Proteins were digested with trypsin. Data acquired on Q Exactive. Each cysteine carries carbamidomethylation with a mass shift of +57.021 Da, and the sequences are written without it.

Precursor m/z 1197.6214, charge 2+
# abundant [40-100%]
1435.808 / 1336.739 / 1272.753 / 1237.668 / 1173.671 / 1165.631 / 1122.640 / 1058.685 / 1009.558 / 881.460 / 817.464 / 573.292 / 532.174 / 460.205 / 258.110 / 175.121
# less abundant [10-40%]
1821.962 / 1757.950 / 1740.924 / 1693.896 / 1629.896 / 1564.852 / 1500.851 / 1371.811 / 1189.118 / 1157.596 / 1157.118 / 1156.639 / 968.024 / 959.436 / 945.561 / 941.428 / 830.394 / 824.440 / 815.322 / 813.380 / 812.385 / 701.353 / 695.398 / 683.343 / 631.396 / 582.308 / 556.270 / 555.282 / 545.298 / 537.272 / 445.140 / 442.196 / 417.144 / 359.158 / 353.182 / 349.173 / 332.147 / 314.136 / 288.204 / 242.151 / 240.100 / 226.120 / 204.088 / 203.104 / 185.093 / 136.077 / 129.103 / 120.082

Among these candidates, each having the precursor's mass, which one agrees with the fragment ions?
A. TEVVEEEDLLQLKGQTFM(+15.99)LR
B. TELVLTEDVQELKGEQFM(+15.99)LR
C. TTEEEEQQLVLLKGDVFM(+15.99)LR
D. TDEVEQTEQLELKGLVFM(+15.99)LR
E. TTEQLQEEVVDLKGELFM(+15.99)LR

E, that is, TTEQLQEEVVDLKGELFM(+15.99)LR. Compare the matched b and y ions: 5 for A, 3 for B, 5 for C, 3 for D and 22 for E.

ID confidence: 0.99
Fragment assignments: {"120.082": "imm(F)", "175.121": "y1", "185.093": "b2-H2O", "203.104": "b2", "240.100": "internal-EQ-H2O", "242.151": "internal-QL", "258.110": "internal-EQ", "288.204": "y2", "314.136": "b3-H2O", "332.147": "b3", "359.158": "internal-TEQ", "442.196": "b4-H2O", "460.205": "b4", "545.298": "a5", "555.282": "b5-H2O", "556.270": "b5-NH3", "573.292": "b5", "582.308": "y4", "631.396": "y5-CH4SO", "683.343": "b6-H2O", "695.398": "y5", "701.353": "b6", "812.385": "b7-H2O", "817.464": "y7-CH4SO", "824.440": "y6", "830.394": "b7", "881.460": "y7", "941.428": "b8-H2O", "945.561": "y8-CH4SO", "959.436": "b8", "968.024": "y16²⁺", "1009.558": "y8", "1122.640": "y9", "1165.631": "prec-CH4SO²⁺", "1173.671": "y10-CH4SO", "1189.118": "prec-NH3²⁺", "1237.668": "y10", "1336.739": "y11", "1371.811": "y12-CH4SO", "1435.808": "y12", "1500.851": "y13-CH4SO", "1564.852": "y13", "1629.896": "y14-CH4SO", "1693.896": "y14", "1757.950": "y15-CH4SO", "1821.962": "y15"}